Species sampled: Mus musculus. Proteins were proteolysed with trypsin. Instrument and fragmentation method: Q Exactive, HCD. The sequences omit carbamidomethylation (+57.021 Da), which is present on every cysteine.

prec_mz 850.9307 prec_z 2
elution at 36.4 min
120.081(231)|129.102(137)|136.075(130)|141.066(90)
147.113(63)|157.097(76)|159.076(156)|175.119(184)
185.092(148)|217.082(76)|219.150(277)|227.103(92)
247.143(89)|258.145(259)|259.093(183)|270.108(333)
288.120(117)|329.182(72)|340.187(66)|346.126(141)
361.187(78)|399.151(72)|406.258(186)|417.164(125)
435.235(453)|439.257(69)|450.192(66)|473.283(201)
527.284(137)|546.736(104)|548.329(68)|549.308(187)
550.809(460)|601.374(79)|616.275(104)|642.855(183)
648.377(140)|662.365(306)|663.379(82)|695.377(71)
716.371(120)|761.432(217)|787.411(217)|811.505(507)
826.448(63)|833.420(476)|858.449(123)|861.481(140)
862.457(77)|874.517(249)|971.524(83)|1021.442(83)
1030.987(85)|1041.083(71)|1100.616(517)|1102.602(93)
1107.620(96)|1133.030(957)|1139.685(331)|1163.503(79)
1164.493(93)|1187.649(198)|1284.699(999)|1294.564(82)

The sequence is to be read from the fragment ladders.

Converting the precursor at m/z 850.9307 (2+) to neutral mass gives 1699.847 Da.

Stepping through the y ions from the C-terminus, beginning from water plus a proton (19.018):
y1 175.119: +156.101 = R
y3 435.235: +260.116 = perhaps L/I + M(+15.99), or P + Y (order unknown)
y4 548.329: +113.094 = L/I
y5 662.365: +114.036 = N
y6 761.432: +99.067 = V
y7 874.517: +113.085 = L/I
y9 1100.616: +226.099 = perhaps E + P (order unknown)
y10 1187.649: +87.033 = S
y11 1284.699: +97.050 = P
MH+ exceeds the last y ion by 416.16, corresponding to residues left unassigned

Take a proton (1.007) as the start and read the b series from the N-terminus:
b2 159.076: +158.069 = perhaps A + S, or G + T (order unknown)
b3 288.120: +129.044 = E
b4 417.164: +129.044 = E

Together the steps give {158.069}EEPS{226.099}LVNL{260.116}R, with each open stretch written as its mass. Any L could be I.

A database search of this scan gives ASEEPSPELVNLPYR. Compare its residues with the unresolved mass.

- AS: calculated 158.069, observed 158.069
- PE: calculated 226.095, observed 226.099
- PY: calculated 260.116, observed 260.116
Peptide mass: 1699.842 Da (calculated).

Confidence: 0.99
Fragment matches: imm(Y) 136.075; b2-18 141.066; internal PS-28 157.097; b2 159.076; y1 175.119; internal PS 185.092; internal SE 217.082; internal EP 227.103; internal EE 259.093; b3-18 270.108; b3 288.120; internal PEL 340.187; internal SEE 346.126; b4-18 399.151; b4 417.164; y3 435.235; internal PELV 439.257; y4 548.329; y9^2 550.809; y11^2 642.855; y5 662.365; y6 761.432; y7 874.517; y9 1100.616; y10 1187.649; y11 1284.699